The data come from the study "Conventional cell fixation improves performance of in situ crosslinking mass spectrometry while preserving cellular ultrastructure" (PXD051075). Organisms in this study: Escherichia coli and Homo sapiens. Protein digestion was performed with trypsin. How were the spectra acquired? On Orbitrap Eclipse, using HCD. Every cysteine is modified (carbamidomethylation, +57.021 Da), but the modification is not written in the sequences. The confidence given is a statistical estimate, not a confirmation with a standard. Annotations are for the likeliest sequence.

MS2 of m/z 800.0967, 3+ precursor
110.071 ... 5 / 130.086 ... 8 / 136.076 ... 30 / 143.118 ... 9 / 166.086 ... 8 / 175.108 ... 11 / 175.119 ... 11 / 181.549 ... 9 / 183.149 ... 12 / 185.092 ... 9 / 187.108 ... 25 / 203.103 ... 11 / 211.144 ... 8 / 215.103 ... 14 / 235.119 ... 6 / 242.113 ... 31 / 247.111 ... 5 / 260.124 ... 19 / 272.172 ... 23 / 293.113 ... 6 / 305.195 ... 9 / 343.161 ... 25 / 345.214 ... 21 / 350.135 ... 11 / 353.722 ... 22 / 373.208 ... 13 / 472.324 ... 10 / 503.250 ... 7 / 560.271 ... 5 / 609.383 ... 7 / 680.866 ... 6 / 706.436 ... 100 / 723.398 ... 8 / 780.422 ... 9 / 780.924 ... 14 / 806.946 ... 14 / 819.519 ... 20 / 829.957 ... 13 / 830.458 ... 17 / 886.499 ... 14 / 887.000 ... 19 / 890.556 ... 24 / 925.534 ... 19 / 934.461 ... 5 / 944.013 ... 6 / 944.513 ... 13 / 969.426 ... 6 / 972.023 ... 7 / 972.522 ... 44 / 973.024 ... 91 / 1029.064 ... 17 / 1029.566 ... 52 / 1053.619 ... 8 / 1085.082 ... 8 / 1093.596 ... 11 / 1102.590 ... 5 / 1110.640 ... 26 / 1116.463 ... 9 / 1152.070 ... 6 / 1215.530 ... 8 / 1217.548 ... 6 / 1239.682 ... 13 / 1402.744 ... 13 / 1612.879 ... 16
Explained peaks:
175.119,y1+
972.023,y17++
215.103,b2+
343.161,b3+
187.108,a2+
Possible peptides:
1) DVQIGDIVTVGECRPLSK[+56.0262]TVR [doubtful, 30%]